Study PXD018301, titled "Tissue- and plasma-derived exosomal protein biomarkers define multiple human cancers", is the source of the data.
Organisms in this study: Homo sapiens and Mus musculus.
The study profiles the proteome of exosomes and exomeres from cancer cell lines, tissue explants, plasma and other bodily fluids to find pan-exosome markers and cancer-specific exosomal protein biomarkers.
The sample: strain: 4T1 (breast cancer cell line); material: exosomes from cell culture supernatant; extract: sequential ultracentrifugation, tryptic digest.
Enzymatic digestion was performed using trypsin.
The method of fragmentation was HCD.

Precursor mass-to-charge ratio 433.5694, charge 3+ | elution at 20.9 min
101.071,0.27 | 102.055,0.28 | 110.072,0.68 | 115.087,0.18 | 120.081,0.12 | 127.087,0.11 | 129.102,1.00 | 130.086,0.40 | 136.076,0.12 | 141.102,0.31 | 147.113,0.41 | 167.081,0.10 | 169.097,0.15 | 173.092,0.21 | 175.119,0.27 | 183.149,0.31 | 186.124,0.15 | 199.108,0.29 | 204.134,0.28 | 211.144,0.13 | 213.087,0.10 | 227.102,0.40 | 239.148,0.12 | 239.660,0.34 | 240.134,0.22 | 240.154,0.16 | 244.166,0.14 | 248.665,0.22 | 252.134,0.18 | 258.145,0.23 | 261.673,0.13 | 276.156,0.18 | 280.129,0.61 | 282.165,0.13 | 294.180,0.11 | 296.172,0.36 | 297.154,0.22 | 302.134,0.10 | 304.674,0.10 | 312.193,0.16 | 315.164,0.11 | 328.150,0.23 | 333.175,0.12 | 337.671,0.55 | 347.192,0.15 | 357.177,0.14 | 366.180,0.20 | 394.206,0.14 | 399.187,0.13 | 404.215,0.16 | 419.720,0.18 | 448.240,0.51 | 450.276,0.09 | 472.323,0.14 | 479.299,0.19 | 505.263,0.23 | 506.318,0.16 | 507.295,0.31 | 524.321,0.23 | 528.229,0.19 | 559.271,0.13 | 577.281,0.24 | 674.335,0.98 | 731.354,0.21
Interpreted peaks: 147.113: y1 +K, 276.156: y2 +E, 347.192: y3 +A, 448.240: y4 +T, 577.281: y5 +E, 674.335: y6 +P, 337.671: y6²⁺, 524.321: b4, 129.102: y1-H2O, 130.086: y1-NH3, 258.145: y2-H2O, 559.271: y5-H2O, 296.172: b2-H2O, 297.154: b2-NH3, 394.206: b3-NH3, 507.295: b4-NH3, 304.674: b5-NH3²⁺, 294.180: int PIT-H2O, 302.134: int ETA, 312.193: int PIT, 328.150: int TPE, 399.187: int PETA, 528.229: int PETAE, 101.071: imm Q, 102.055: imm E
Candidates:
1. [+57.0215]-QKPITPETAEK | weak
2. QK[+57.0215]PITPETAEK | very weak
The site of the modification is ambiguous.